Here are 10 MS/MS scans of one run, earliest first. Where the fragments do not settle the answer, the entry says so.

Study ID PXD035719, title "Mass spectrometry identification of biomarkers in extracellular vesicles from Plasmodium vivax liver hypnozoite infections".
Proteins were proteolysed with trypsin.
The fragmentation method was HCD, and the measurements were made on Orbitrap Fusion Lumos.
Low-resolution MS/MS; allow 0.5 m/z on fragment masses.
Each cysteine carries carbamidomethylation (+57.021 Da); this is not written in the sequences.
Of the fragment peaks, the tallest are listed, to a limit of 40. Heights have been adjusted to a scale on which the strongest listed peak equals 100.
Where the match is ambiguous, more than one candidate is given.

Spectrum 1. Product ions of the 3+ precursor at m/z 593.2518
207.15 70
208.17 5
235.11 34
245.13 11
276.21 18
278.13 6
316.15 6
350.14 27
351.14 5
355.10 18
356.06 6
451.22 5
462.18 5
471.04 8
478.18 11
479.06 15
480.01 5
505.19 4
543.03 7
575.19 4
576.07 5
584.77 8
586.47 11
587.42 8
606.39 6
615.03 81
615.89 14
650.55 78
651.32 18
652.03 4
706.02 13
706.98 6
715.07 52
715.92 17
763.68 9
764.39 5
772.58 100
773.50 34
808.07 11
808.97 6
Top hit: M[Dioxidation]ADEAGSEAHREGETR
Confidence: good, 90%
Residues the ladder does not order: A9-E12, G13-E14, T15-R16
Ions assigned: 772.58: y14++, 615.03: y11++, 650.55: y12++, 207.15: a2+, 715.07: y13++, 235.11: b2+, 350.14: b3+, 276.21: y2+, 479.06: b4+, 706.02: y13-H2O++, 478.18: y8++, 586.47: y10++, 808.07: y15++, 543.03: y9++, 480.01: b4+ M+1, 351.14: b3+ M+1, 462.18: y4+, 451.22: a4+

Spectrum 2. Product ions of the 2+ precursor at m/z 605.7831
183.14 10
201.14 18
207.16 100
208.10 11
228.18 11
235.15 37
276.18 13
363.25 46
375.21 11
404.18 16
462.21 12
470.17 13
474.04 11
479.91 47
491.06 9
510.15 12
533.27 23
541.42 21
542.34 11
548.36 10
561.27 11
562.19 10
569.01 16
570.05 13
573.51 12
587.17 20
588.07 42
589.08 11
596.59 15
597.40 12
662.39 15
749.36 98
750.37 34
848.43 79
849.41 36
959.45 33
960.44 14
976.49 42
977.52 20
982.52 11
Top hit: SFQVSEEQEK
Confidence: firm, 99%
Residues the ladder does not order: S1-F2, E9-K10
Ions assigned: 207.16: a2+, 749.36: y6+, 848.43: y7+, 363.25: b3+, 976.49: y8+, 235.15: b2+, 849.41: y7+ M+1, 750.37: y6+ M+1, 959.45: y8-NH3+, 533.27: y4+, 977.52: y8+ M+1, 404.18: y3+, 662.39: y5+, 960.44: y8-NH3+ M+1, 276.18: y2+, 462.21: b4+, 375.21: y6++

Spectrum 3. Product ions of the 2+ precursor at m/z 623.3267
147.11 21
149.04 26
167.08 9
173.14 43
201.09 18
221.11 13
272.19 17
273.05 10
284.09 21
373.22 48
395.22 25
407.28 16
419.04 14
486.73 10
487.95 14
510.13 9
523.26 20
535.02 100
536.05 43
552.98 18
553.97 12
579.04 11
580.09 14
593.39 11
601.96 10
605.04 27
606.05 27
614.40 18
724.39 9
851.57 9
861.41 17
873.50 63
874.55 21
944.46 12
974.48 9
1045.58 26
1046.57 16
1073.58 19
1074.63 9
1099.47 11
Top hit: TVAIHTLDPEK with a sodium ion in place of a proton (+21.982 Da); the site is not settled
Confidence: good, 90%
Ions assigned: 873.50: b8+, 373.22: y3+, 173.14: a2+, 1045.58: y9+, 874.55: b8+ M+1, 147.11: y1+, 523.26: y9++, 614.40: prec-H2O++, 201.09: b2+, 272.19: b3+, 861.41: y7+, 1046.57: y9+ M+1, 487.95: y8++, 1099.47: b10+, 724.39: y6+, 974.48: y8+, 510.13: y4+

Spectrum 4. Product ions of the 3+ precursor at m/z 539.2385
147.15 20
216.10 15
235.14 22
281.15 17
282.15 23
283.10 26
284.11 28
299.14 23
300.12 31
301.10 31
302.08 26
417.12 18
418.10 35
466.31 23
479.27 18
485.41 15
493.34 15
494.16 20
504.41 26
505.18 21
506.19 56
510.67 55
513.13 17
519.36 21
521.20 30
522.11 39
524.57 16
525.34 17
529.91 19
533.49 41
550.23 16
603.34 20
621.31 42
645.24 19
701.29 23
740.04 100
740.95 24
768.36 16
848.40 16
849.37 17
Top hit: HPDEAAFFDTASTGK + a sodium ion in place of a proton (+21.982 Da) (site open)
Confidence: good, 90%
Ions assigned: 740.04: y14++, 621.31: b6+, 533.49: prec-H2O+++, 701.29: y7+, 235.14: b2+, 147.15: y1+, 603.34: b6-H2O+, 479.27: b4+, 768.36: b7+, 848.40: y8+, 550.23: b5+

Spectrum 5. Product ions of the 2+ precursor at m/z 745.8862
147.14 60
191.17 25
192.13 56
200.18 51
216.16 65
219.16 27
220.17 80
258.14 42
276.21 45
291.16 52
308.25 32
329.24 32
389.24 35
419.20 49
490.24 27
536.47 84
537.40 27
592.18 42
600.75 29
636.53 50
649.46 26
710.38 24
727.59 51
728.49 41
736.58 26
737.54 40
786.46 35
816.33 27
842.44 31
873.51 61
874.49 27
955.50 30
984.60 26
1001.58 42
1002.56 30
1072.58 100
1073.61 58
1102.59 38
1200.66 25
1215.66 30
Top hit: not identified

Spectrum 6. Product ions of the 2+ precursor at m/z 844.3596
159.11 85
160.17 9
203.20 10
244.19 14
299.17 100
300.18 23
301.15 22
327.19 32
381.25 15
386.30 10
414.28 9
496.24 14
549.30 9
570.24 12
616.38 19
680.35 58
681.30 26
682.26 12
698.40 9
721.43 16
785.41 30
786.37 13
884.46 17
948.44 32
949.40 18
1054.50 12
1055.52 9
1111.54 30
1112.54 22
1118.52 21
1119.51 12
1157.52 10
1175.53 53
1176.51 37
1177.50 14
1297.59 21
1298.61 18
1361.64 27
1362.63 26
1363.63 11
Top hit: YYWGGLYSW[Oxidation]DM[Oxidation]SK
Confidence: fair, 70%
Ions assigned: 299.17: a2+, 159.11: immonium W, 680.35: y5-H2O+, 1175.53: y10+, 1176.51: y10+ M+1, 948.44: y7+, 327.19: b2+, 785.41: y6+, 1361.64: y11+, 1362.63: y11+ M+1, 1118.52: y9+, 949.40: y7+ M+1, 381.25: y3+, 496.24: y4+, 786.37: y6+ M+1, 570.24: b4+, 1119.51: y9+ M+1, 1157.52: y10-H2O+, 698.40: y5+

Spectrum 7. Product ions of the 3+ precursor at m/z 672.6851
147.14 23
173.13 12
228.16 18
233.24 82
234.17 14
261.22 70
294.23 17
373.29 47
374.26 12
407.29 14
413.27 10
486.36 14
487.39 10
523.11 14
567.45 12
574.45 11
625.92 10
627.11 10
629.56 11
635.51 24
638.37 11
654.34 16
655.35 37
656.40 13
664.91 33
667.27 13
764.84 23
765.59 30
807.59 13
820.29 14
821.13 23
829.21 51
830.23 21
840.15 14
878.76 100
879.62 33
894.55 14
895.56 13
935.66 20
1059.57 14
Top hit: FLVQAEGVQQSEATVLFK with a sodium ion in place of a proton (+21.982 Da) (unlocalised)
Confidence: good, 90%
Ions assigned: 878.76: y16++, 233.24: a2+, 261.22: b2+, 829.21: y15++, 764.84: y14++, 147.14: y1+, 935.66: b17++, 294.23: y2+, 654.34: y12++, 894.55: y8+, 407.29: y3+, 807.59: y7+

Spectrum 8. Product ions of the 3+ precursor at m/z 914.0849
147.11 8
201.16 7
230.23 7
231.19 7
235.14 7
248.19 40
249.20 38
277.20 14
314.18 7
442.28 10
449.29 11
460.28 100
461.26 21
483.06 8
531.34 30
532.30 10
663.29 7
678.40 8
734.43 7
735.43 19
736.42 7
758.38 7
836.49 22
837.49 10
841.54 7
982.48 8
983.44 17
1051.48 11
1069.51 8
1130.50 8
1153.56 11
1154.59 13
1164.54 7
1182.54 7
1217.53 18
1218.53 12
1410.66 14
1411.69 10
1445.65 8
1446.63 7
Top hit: YLGDVDATM[Oxidation]SILDISMM[Dioxidation]TGFAPDTK
Confidence: tentative, 50%
Alternatives: YLGDVDATM[Oxidation]SILDISM[Dioxidation]MTGFAPDTK - tentative, 40%
Ions assigned (top candidate): 460.28: y4+, 248.19: y2+, 531.34: y5+, 836.49: y8+, 461.26: y4+ M+1, 735.43: y7+, 1217.53: y11+, 1410.66: b13+, 277.20: b2+, 1154.59: a11+, 1218.53: y11+ M+1, 1051.48: b10-H2O+, 449.29: b4+, 1411.69: b13+ M+1, 837.49: y8+ M+1, 442.28: y4-H2O+, 532.30: y5+ M+1, 147.11: y1+, 1130.50: y10+, 982.48: b9+, 678.40: y6+, 1445.65: y13+, 1069.51: b10+, 734.43: b7+, 1446.63: y13+ M+1, 736.42: y7+ M+1, 1182.54: b11+, 1164.54: b11-H2O+, 663.29: b6+, 230.23: y2-H2O+

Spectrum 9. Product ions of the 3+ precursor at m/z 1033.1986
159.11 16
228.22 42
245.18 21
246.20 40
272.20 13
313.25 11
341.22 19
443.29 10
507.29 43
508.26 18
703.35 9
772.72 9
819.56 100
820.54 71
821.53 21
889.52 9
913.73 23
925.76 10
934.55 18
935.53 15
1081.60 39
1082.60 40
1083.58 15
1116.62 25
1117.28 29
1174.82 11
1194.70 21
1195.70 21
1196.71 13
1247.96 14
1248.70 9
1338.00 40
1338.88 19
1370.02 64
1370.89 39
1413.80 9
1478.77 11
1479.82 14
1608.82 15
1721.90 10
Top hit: SASLPM[Oxidation]FDPVSVKIEGN[Deamidated]LIFDPSSYLPR with an M+1 precursor
Confidence: fair, 65%
Alternatives: SASLPM[Oxidation]FDPVSVKIEGNLIFDPSSYLPR with an M+2 precursor - speculative, 10%; SASLP[Oxidation]MFDPVSVKIEGNLIFDPSSYLPR with an M+2 precursor - speculative, 10%
Ions assigned (top candidate): 819.56: y7+, 1370.02: y24++, 228.22: b3-H2O+, 246.20: b3+, 1081.60: y9+, 1116.62: y20++, 913.73: y24+++, 1194.70: y10+, 341.22: b4-H2O+, 934.55: y8+, 159.11: b2+, 1608.82: y14+, 1479.82: y13+, 1247.96: y22++, 272.20: y2+, 925.76: y16++, 1721.90: y15+

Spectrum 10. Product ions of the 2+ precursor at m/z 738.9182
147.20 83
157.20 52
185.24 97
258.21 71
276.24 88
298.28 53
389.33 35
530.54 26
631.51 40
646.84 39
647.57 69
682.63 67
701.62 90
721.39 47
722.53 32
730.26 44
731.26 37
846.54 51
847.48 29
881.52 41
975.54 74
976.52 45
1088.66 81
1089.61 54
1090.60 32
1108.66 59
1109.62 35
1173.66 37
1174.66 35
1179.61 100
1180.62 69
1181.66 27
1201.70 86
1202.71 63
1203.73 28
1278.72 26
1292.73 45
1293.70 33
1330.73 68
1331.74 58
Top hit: IAIANIIDEIIEK, carrying a sodium ion in place of a proton (+21.982 Da) at an undetermined site
Confidence: good, 90%
Ions assigned: 1179.61: y10+, 185.24: b2+, 276.24: y2+, 1201.70: b11+, 147.20: y1+, 1088.66: b10+, 975.54: b9+, 1180.62: y10+ M+1, 1330.73: b12+, 682.63: y12++, 1202.71: b11+ M+1, 1108.66: y9+, 1331.74: b12+ M+1, 1089.61: b10+ M+1, 298.28: b3+, 157.20: a2+, 846.54: b8+, 976.52: b9+ M+1, 1292.73: y11+, 730.26: prec-H2O++, 881.52: y7+, 631.51: y5+, 646.84: y11++, 389.33: y3+, 1109.62: y9+ M+1, 1293.70: y11+ M+1, 847.48: b8+ M+1